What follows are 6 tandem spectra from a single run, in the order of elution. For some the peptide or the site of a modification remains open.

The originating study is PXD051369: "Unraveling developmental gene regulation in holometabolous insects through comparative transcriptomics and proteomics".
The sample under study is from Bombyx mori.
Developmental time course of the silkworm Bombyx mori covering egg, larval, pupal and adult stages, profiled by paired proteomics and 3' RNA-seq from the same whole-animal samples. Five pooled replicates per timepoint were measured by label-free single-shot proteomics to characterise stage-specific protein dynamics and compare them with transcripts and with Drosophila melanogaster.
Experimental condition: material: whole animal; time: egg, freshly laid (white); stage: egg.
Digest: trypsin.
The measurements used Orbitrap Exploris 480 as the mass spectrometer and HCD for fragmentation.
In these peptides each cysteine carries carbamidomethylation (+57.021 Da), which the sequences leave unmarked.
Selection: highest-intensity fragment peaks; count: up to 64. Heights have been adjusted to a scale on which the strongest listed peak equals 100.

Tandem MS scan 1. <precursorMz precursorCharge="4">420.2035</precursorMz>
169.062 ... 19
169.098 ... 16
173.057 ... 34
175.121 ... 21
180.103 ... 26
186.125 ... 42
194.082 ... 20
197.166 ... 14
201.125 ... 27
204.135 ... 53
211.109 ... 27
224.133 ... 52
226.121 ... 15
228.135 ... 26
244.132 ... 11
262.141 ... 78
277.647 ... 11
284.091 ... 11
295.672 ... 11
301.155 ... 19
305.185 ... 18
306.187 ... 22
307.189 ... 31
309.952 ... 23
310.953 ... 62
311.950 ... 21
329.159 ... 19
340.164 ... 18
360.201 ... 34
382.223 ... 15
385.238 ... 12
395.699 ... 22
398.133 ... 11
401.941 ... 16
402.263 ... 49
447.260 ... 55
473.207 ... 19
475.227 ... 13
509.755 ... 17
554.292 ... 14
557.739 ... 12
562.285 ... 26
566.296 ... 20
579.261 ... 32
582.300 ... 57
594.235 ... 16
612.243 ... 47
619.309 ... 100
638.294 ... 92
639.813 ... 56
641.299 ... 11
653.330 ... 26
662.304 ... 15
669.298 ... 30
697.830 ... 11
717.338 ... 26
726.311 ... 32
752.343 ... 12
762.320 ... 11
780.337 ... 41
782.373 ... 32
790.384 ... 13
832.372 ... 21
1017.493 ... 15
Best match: VQGDDGRPAYGDGKDK
Conf.: confident, 99%
PTMs: none; Elemental formula: C69H108N22O27
Interpreted peaks:
169.062 ... 19 (none)
169.098 ... 16 (none)
173.057 ... 34 (none)
175.121 ... 21 (none)
180.103 ... 26 (none)
186.125 ... 42 (none)
194.082 ... 20 (none)
197.166 ... 14 (none)
201.125 ... 27 (none)
204.135 ... 53 (none)
211.109 ... 27 (b2-NH3)
224.133 ... 52 (y4++)
226.121 ... 15 (none)
228.135 ... 26 (b2)
244.132 ... 11 (y2-H2O)
262.141 ... 78 (y2)
277.647 ... 11 (none)
284.091 ... 11 (none)
295.672 ... 11 (none)
301.155 ... 19 (y6-H2O++)
305.185 ... 18 (none)
306.187 ... 22 (none)
307.189 ... 31 (none)
309.952 ... 23 (none)
310.953 ... 62 (none)
311.950 ... 21 (none)
329.159 ... 19 (internal DGR)
340.164 ... 18 (none)
360.201 ... 34 (none)
382.223 ... 15 (internal GRPA)
385.238 ... 12 (none)
395.699 ... 22 (none)
398.133 ... 11 (none)
401.941 ... 16 (none)
402.263 ... 49 (none)
447.260 ... 55 (y4)
473.207 ... 19 (none)
475.227 ... 13 (none)
509.755 ... 17 (none)
554.292 ... 14 (none)
557.739 ... 12 (none)
562.285 ... 26 (y5)
566.296 ... 20 (none)
579.261 ... 32 (none)
582.300 ... 57 (y11++)
594.235 ... 16 (none)
612.243 ... 47 (none)
619.309 ... 100 (y6)
638.294 ... 92 (none)
639.813 ... 56 (y12++)
641.299 ... 11 (none)
653.330 ... 26 (none)
662.304 ... 15 (none)
669.298 ... 30 (none)
697.830 ... 11 (none)
717.338 ... 26 (none)
726.311 ... 32 (none)
752.343 ... 12 (none)
762.320 ... 11 (none)
780.337 ... 41 (none)
782.373 ... 32 (y7)
790.384 ... 13 (none)
832.372 ... 21 (none)
1017.493 ... 15 (none)

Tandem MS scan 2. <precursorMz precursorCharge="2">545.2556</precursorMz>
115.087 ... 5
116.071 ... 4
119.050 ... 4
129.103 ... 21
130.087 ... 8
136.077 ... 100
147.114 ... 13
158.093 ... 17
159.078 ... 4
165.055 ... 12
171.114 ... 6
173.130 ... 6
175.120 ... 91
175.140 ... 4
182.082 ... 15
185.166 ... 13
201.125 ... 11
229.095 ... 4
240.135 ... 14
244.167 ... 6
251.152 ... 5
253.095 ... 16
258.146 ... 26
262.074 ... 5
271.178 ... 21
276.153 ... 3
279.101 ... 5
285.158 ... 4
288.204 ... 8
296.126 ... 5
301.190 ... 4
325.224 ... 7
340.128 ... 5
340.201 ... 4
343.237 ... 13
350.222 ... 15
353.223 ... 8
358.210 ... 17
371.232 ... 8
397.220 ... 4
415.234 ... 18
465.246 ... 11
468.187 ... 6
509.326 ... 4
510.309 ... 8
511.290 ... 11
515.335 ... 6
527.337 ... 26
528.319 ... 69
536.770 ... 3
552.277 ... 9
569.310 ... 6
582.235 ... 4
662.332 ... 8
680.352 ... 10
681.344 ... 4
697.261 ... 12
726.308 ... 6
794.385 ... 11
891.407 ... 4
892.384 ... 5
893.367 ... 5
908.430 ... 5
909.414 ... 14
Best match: VIHDSQNNY
Conf.: likely, 80%
Interpreted peaks:
115.087 ... 5 (none)
116.071 ... 4 (none)
119.050 ... 4 (none)
129.103 ... 21 (none)
130.087 ... 8 (none)
136.077 ... 100 (immonium Y)
147.114 ... 13 (none)
158.093 ... 17 (none)
159.078 ... 4 (none)
165.055 ... 12 (none)
171.114 ... 6 (none)
173.130 ... 6 (none)
175.120 ... 91 (none)
175.140 ... 4 (none)
182.082 ... 15 (y1)
185.166 ... 13 (a2)
201.125 ... 11 (none)
229.095 ... 4 (none)
240.135 ... 14 (none)
244.167 ... 6 (none)
251.152 ... 5 (none)
253.095 ... 16 (none)
258.146 ... 26 (none)
262.074 ... 5 (none)
271.178 ... 21 (none)
276.153 ... 3 (none)
279.101 ... 5 (y2-NH3)
285.158 ... 4 (none)
288.204 ... 8 (none)
296.126 ... 5 (y2)
301.190 ... 4 (none)
325.224 ... 7 (none)
340.128 ... 5 (internal HDS)
340.201 ... 4 (none)
343.237 ... 13 (none)
350.222 ... 15 (b3)
353.223 ... 8 (none)
358.210 ... 17 (none)
371.232 ... 8 (none)
397.220 ... 4 (none)
415.234 ... 18 (none)
465.246 ... 11 (b4)
468.187 ... 6 (internal HDSQ)
509.326 ... 4 (none)
510.309 ... 8 (none)
511.290 ... 11 (none)
515.335 ... 6 (none)
527.337 ... 26 (none)
528.319 ... 69 (none)
536.770 ... 3 (none)
552.277 ... 9 (b5)
569.310 ... 6 (none)
582.235 ... 4 (none)
662.332 ... 8 (b6-H2O)
680.352 ... 10 (none)
681.344 ... 4 (none)
697.261 ... 12 (none)
726.308 ... 6 (none)
794.385 ... 11 (b7)
891.407 ... 4 (b8-NH3)
892.384 ... 5 (none)
893.367 ... 5 (none)
908.430 ... 5 (b8)
909.414 ... 14 (none)

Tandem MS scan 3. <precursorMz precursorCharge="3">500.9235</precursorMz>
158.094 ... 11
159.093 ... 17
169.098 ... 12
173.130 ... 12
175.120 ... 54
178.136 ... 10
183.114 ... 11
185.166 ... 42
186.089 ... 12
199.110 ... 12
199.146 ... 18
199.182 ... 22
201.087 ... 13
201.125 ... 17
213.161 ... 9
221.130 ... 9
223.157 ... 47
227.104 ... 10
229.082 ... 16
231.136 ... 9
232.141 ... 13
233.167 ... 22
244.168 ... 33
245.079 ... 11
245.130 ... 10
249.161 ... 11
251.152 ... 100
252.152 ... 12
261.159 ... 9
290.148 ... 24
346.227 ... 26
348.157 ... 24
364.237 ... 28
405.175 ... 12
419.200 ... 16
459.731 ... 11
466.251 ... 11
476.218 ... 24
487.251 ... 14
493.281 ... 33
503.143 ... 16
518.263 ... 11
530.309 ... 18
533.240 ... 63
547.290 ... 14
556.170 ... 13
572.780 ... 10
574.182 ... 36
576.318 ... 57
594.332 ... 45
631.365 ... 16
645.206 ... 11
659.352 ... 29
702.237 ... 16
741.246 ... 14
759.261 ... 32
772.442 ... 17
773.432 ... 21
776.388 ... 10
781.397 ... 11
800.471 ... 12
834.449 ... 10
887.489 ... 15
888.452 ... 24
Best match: IILHN[Deamidated]NNYIDDR
Conf.: unlikely, 10%
Also possible: IILHNNN[Deamidated]YIDDR (unlikely, 10%); IILHNN[Deamidated]NYIDDR (unlikely, 10%)
The peaks do not settle the modification site.
Interpreted peaks (best match):
158.094 ... 11 (y1-NH3)
159.093 ... 17 (none)
169.098 ... 12 (none)
173.130 ... 12 (none)
175.120 ... 54 (y1)
178.136 ... 10 (none)
183.114 ... 11 (none)
185.166 ... 42 (none)
186.089 ... 12 (none)
199.110 ... 12 (none)
199.146 ... 18 (none)
199.182 ... 22 (a2)
201.087 ... 13 (none)
201.125 ... 17 (none)
213.161 ... 9 (none)
221.130 ... 9 (none)
223.157 ... 47 (none)
227.104 ... 10 (none)
229.082 ... 16 (none)
231.136 ... 9 (none)
232.141 ... 13 (none)
233.167 ... 22 (none)
244.168 ... 33 (none)
245.079 ... 11 (none)
245.130 ... 10 (none)
249.161 ... 11 (none)
251.152 ... 100 (none)
252.152 ... 12 (none)
261.159 ... 9 (none)
290.148 ... 24 (y2)
346.227 ... 26 (none)
348.157 ... 24 (none)
364.237 ... 28 (none)
405.175 ... 12 (y3)
419.200 ... 16 (none)
459.731 ... 11 (none)
466.251 ... 11 (none)
476.218 ... 24 (none)
487.251 ... 14 (none)
493.281 ... 33 (none)
503.143 ... 16 (none)
518.263 ... 11 (y4)
530.309 ... 18 (none)
533.240 ... 63 (none)
547.290 ... 14 (none)
556.170 ... 13 (none)
572.780 ... 10 (none)
574.182 ... 36 (none)
576.318 ... 57 (none)
594.332 ... 45 (none)
631.365 ... 16 (none)
645.206 ... 11 (none)
659.352 ... 29 (none)
702.237 ... 16 (none)
741.246 ... 14 (none)
759.261 ... 32 (none)
772.442 ... 17 (none)
773.432 ... 21 (none)
776.388 ... 10 (none)
781.397 ... 11 (none)
800.471 ... 12 (none)
834.449 ... 10 (none)
887.489 ... 15 (none)
888.452 ... 24 (none)

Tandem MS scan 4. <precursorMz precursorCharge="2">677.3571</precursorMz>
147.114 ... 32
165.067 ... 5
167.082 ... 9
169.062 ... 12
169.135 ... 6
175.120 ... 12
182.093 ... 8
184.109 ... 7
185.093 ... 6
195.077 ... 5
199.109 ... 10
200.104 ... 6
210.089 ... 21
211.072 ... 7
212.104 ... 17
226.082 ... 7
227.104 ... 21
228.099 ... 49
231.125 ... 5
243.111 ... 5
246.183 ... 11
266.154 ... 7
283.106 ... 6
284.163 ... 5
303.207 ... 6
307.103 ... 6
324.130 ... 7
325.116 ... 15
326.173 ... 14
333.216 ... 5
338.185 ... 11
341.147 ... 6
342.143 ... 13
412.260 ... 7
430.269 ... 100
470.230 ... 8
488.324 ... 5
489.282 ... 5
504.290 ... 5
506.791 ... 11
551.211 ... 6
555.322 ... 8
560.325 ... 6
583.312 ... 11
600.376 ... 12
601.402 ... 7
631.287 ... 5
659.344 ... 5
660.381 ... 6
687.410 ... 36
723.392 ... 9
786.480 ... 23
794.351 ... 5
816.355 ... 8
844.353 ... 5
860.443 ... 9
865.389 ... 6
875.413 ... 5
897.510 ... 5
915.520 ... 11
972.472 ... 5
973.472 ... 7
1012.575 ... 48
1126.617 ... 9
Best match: [Acetyl]-GQNPEVSGIPSVK
Conf.: possible, 45%
Interpreted peaks:
147.114 ... 32 (y1)
165.067 ... 5 (none)
167.082 ... 9 (internal PS-H2O)
169.062 ... 12 (none)
169.135 ... 6 (none)
175.120 ... 12 (none)
182.093 ... 8 (none)
184.109 ... 7 (internal NP-CO)
185.093 ... 6 (internal PS)
195.077 ... 5 (none)
199.109 ... 10 (internal PE-CO)
200.104 ... 6 (a2)
210.089 ... 21 (b2-H2O)
211.072 ... 7 (b2-NH3)
212.104 ... 17 (internal NP)
226.082 ... 7 (none)
227.104 ... 21 (internal PE)
228.099 ... 49 (b2)
231.125 ... 5 (none)
243.111 ... 5 (internal QN)
246.183 ... 11 (y2)
266.154 ... 7 (internal PSV-H2O)
283.106 ... 6 (none)
284.163 ... 5 (internal PSV)
303.207 ... 6 (none)
307.103 ... 6 (none)
324.130 ... 7 (b3-H2O)
325.116 ... 15 (b3-NH3)
326.173 ... 14 (internal PEV)
333.216 ... 5 (y3)
338.185 ... 11 (none)
341.147 ... 6 (internal NPE)
342.143 ... 13 (b3)
412.260 ... 7 (y4-H2O)
430.269 ... 100 (y4)
470.230 ... 8 (internal PEVSG)
488.324 ... 5 (none)
489.282 ... 5 (none)
504.290 ... 5 (none)
506.791 ... 11 (y10++)
551.211 ... 6 (b5-NH3)
555.322 ... 8 (none)
560.325 ... 6 (none)
583.312 ... 11 (internal PEVSGI)
600.376 ... 12 (y6)
601.402 ... 7 (none)
631.287 ... 5 (none)
659.344 ... 5 (none)
660.381 ... 6 (none)
687.410 ... 36 (y7)
723.392 ... 9 (none)
786.480 ... 23 (y8)
794.351 ... 5 (none)
816.355 ... 8 (none)
844.353 ... 5 (none)
860.443 ... 9 (none)
865.389 ... 6 (none)
875.413 ... 5 (none)
897.510 ... 5 (y9-H2O)
915.520 ... 11 (y9)
972.472 ... 5 (none)
973.472 ... 7 (none)
1012.575 ... 48 (y10)
1126.617 ... 9 (y11)

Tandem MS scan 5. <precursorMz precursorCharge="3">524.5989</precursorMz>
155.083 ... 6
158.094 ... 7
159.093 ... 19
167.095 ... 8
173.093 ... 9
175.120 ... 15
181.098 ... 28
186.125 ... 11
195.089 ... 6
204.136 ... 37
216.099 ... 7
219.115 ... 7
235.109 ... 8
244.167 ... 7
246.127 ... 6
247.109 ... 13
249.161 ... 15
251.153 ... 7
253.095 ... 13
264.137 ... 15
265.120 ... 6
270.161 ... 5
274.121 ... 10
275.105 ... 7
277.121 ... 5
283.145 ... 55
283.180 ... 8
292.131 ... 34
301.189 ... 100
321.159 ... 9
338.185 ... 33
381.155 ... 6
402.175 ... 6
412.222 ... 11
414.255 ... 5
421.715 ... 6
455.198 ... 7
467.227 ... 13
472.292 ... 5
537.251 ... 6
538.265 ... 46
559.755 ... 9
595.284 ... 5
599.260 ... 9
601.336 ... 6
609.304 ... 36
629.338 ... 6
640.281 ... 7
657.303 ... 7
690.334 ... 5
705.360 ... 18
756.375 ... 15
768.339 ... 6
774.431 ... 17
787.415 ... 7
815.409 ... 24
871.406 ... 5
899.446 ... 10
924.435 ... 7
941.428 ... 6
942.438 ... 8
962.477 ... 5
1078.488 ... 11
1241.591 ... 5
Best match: KVWSQADFAAEYR as its M+1 isotope
Conf.: confident, 99%
PTMs: none; Elemental formula: C72H103N19O21; Species: Bombyx mori
Interpreted peaks:
155.083 ... 6 (none)
158.094 ... 7 (y1-NH3)
159.093 ... 19 (immonium W)
167.095 ... 8 (none)
173.093 ... 9 (none)
175.120 ... 15 (y1)
181.098 ... 28 (none)
186.125 ... 11 (none)
195.089 ... 6 (none)
204.136 ... 37 (none)
216.099 ... 7 (none)
219.115 ... 7 (none)
235.109 ... 8 (none)
244.167 ... 7 (none)
246.127 ... 6 (none)
247.109 ... 13 (none)
249.161 ... 15 (none)
251.153 ... 7 (none)
253.095 ... 13 (none)
264.137 ... 15 (none)
265.120 ... 6 (none)
270.161 ... 5 (none)
274.121 ... 10 (none)
275.105 ... 7 (none)
277.121 ... 5 (none)
283.145 ... 55 (none)
283.180 ... 8 (none)
292.131 ... 34 (none)
301.189 ... 100 (none)
321.159 ... 9 (y2-NH3)
338.185 ... 33 (y2)
381.155 ... 6 (none)
402.175 ... 6 (none)
412.222 ... 11 (none)
414.255 ... 5 (b3)
421.715 ... 6 (none)
455.198 ... 7 (none)
467.227 ... 13 (y3)
472.292 ... 5 (none)
537.251 ... 6 (none)
538.265 ... 46 (y4)
559.755 ... 9 (none)
595.284 ... 5 (none)
599.260 ... 9 (none)
601.336 ... 6 (none)
609.304 ... 36 (y5)
629.338 ... 6 (b5)
640.281 ... 7 (none)
657.303 ... 7 (none)
690.334 ... 5 (none)
705.360 ... 18 (none)
756.375 ... 15 (y6)
768.339 ... 6 (none)
774.431 ... 17 (none)
787.415 ... 7 (a7)
815.409 ... 24 (b7)
871.406 ... 5 (y7)
899.446 ... 10 (none)
924.435 ... 7 (y8-H2O)
941.428 ... 6 (none)
942.438 ... 8 (y8)
962.477 ... 5 (b8)
1078.488 ... 11 (none)
1241.591 ... 5 (none)

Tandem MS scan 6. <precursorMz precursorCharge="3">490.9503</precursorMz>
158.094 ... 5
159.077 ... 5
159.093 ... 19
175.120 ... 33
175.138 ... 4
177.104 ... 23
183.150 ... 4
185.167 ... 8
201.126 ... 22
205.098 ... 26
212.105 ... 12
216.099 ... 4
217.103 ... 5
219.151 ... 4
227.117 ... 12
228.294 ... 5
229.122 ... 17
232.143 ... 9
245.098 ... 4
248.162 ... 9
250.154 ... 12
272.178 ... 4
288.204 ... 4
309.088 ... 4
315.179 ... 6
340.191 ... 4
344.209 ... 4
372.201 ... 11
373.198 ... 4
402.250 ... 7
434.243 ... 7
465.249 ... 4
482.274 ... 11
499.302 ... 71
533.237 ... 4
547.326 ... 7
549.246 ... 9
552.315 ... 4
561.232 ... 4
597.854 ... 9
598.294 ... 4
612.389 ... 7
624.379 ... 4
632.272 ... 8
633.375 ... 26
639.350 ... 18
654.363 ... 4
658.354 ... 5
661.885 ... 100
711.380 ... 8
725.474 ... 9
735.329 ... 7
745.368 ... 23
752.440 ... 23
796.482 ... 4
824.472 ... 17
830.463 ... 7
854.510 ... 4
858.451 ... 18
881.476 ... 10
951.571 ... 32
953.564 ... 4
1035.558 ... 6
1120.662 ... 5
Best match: FGASRPELLPNIR as its M+1 isotope
Conf.: confident, 99%
PTMs: none; Elemental formula: C66H108N20O18; Species: Bombyx mori
Interpreted peaks:
158.094 ... 5 (y1-NH3)
159.077 ... 5 (internal AS)
159.093 ... 19 (none)
175.120 ... 33 (y1)
175.138 ... 4 (none)
177.104 ... 23 (a2)
183.150 ... 4 (none)
185.167 ... 8 (none)
201.126 ... 22 (none)
205.098 ... 26 (b2)
212.105 ... 12 (internal PN)
216.099 ... 4 (internal GAS)
217.103 ... 5 (none)
219.151 ... 4 (none)
227.117 ... 12 (none)
228.294 ... 5 (none)
229.122 ... 17 (none)
232.143 ... 9 (none)
245.098 ... 4 (none)
248.162 ... 9 (none)
250.154 ... 12 (y4++)
272.178 ... 4 (none)
288.204 ... 4 (y2)
309.088 ... 4 (none)
315.179 ... 6 (internal ASR)
340.191 ... 4 (internal PEL)
344.209 ... 4 (none)
372.201 ... 11 (internal GASR)
373.198 ... 4 (none)
402.250 ... 7 (y3)
434.243 ... 7 (none)
465.249 ... 4 (none)
482.274 ... 11 (y4-NH3)
499.302 ... 71 (y4)
533.237 ... 4 (none)
547.326 ... 7 (none)
549.246 ... 9 (none)
552.315 ... 4 (none)
561.232 ... 4 (none)
597.854 ... 9 (y10++)
598.294 ... 4 (none)
612.389 ... 7 (y5)
624.379 ... 4 (none)
632.272 ... 8 (none)
633.375 ... 26 (y11++)
639.350 ... 18 (b12-H2O++)
654.363 ... 4 (none)
658.354 ... 5 (none)
661.885 ... 100 (y12++)
711.380 ... 8 (none)
725.474 ... 9 (y6)
735.329 ... 7 (none)
745.368 ... 23 (b7)
752.440 ... 23 (none)
796.482 ... 4 (none)
824.472 ... 17 (none)
830.463 ... 7 (a8)
854.510 ... 4 (y7)
858.451 ... 18 (b8)
881.476 ... 10 (none)
951.571 ... 32 (y8)
953.564 ... 4 (none)
1035.558 ... 6 (none)
1120.662 ... 5 (none)